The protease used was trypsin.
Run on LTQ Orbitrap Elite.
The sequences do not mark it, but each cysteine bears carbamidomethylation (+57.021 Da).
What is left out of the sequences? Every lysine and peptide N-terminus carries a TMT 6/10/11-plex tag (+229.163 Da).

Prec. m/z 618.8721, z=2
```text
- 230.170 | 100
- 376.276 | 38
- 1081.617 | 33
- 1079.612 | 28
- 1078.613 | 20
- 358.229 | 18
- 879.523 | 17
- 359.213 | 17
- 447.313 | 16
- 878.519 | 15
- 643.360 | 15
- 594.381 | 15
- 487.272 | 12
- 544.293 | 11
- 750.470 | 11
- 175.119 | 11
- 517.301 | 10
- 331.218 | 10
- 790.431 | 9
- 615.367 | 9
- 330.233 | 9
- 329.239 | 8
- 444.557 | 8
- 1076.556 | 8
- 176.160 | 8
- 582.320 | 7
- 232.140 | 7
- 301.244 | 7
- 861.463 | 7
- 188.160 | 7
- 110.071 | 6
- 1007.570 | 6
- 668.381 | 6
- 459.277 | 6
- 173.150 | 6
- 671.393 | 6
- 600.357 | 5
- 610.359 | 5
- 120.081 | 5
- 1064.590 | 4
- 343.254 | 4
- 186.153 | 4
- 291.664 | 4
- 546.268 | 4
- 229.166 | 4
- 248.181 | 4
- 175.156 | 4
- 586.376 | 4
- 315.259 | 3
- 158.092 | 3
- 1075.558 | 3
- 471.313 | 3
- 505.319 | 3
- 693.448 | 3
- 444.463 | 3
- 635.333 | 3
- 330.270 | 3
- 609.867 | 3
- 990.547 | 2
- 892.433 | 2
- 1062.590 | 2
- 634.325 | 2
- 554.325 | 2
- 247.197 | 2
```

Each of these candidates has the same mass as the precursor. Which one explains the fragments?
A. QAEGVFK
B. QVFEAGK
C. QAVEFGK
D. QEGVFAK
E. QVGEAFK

Option D, QEGVFAK.

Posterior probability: 99%
Annotation: 120.081 -> imm. F, 230.170 -> intact tag, 330.233 -> a1, 358.229 -> b1, 376.276 -> y1, 447.313 -> y2, 459.277 -> a2, 487.272 -> b2, 544.293 -> b3, 594.381 -> y3, 609.867 -> precursor-H2O(2+), 610.359 -> precursor-NH3(2+), 615.367 -> a4, 643.360 -> b4, 693.448 -> y4, 750.470 -> y5, 790.431 -> b5, 861.463 -> b6